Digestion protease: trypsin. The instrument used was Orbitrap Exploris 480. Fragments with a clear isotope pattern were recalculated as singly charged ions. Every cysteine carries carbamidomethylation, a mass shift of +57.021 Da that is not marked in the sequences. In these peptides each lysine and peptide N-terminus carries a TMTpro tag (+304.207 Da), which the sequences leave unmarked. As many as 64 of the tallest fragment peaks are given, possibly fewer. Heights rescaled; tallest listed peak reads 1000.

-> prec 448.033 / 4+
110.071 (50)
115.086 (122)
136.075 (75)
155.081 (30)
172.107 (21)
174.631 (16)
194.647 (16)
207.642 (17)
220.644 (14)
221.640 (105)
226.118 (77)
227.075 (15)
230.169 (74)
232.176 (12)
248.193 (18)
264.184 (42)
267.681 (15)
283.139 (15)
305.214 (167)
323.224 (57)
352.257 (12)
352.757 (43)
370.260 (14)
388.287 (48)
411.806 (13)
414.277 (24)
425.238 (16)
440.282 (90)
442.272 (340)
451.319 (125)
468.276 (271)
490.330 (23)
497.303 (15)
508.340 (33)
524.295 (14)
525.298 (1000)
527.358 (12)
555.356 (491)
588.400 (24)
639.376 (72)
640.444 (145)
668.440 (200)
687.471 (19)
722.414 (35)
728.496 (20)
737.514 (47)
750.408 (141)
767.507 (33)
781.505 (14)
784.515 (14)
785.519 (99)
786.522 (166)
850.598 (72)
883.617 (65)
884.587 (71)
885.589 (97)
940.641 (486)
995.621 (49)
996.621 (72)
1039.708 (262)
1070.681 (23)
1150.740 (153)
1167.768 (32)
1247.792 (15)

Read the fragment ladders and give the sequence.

Given a precursor m/z of 448.033 and a charge of 4+, the neutral mass equals 1788.103 Da.

y series (read from the C-terminus; start 19.018, water plus a proton):
y1 451.319: +432.301 = K(+304.21)
y2 883.617: +432.298 = K(+304.21)
y3 940.641: +57.024 = G
y4 1039.708: +99.067 = V
y5 1167.768: +128.060 = Q
Remaining mass between the last y ion and MH+: 621.34 = perhaps M + W, after taking off the terminal +304.21 (order unknown)

b ions: N-terminus first, starting mass one proton (1.007):
b1 468.276: +467.269 = Y with the terminal +304.21
b2 525.298: +57.022 = G
b4 750.408: +225.110 = perhaps P + Q (order unknown)

b 525.298 plus y 1167.768 differs from the neutral mass plus two protons by 97.05 = P

So the match is YGPQVGKK, and its mass works out to 1788.108 Da.

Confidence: 99%
Fragment annotation: imm(Y) at 136.075 | internal GP at 155.081 | internal PQ at 226.118 | internal GPQ at 283.139 | whole tag at 305.214 | a1 at 440.282 | y1 at 451.319 | b1 at 468.276 | internal GK at 490.330 | a2 at 497.303 | b2 at 525.298 | a4 at 722.414 | b4 at 750.408 | y2 at 883.617 | y3 at 940.641 | y4 at 1039.708 | y5-NH3 at 1150.740 | y5 at 1167.768 | y6-NH3 at 1247.792